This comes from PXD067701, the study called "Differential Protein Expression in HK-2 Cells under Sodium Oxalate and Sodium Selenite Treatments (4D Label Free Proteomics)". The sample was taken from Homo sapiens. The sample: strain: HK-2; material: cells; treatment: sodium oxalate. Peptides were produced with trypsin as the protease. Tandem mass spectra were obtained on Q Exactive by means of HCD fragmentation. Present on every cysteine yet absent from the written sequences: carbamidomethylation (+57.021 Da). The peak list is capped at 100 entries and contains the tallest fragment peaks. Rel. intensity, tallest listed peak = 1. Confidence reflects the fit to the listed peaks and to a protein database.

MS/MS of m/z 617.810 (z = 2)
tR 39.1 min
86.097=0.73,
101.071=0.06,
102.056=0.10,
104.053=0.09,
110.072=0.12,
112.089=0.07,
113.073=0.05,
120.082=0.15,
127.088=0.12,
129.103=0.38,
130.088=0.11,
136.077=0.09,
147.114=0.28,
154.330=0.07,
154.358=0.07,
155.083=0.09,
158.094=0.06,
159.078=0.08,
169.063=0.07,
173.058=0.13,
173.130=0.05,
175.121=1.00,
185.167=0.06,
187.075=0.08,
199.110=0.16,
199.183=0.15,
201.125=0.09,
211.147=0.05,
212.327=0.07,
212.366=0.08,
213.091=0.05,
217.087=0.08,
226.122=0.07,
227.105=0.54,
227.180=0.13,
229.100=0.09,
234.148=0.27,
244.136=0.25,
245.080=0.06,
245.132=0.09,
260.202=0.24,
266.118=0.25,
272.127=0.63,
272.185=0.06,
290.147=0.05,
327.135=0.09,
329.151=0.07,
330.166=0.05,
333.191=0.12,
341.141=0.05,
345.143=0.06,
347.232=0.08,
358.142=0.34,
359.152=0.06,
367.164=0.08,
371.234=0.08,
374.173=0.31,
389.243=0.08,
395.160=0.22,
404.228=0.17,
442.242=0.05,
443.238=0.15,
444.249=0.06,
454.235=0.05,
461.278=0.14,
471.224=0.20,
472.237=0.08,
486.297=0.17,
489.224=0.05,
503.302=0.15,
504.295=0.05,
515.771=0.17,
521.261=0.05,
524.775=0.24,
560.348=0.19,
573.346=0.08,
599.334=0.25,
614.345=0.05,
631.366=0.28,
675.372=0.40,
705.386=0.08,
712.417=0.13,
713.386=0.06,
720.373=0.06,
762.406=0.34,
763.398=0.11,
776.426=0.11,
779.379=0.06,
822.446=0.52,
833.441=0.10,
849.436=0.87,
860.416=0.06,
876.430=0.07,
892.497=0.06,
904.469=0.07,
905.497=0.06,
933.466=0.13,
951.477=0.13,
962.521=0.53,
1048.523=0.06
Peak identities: 86.10 [immonium L/I], 822.45 [y7], 675.37 [y6], 129.10 [y1-H2O], 374.17 [PEF internal], 147.11 [y1], 234.15 [y2], 266.12 [b3-H2O], 524.78 [y9²⁺], 395.16 [b4-H2O], 560.35 [y5], 515.77 [y9-H2O²⁺], 120.08 [immonium F], 461.28 [y4], 951.48 [y8], 933.47 [y8-H2O], 130.09 [y1-NH3], 102.06 [a1], 347.23 [y3], 159.08 [a2], 187.08 [b2], 169.06 [b2-H2O], 329.15 [DVN internal], 444.25 [y4-NH3]
Plausible peptides: {"EGPEFDVNLSK": 0.99}
Elemental formula: C54H83N13O20
Monoisotopic mass: 1233.5877 Da
Share of listed intensity explained: 32%
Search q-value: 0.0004
Taxon: Homo sapiens
Cleavage: one end was not made by the enzyme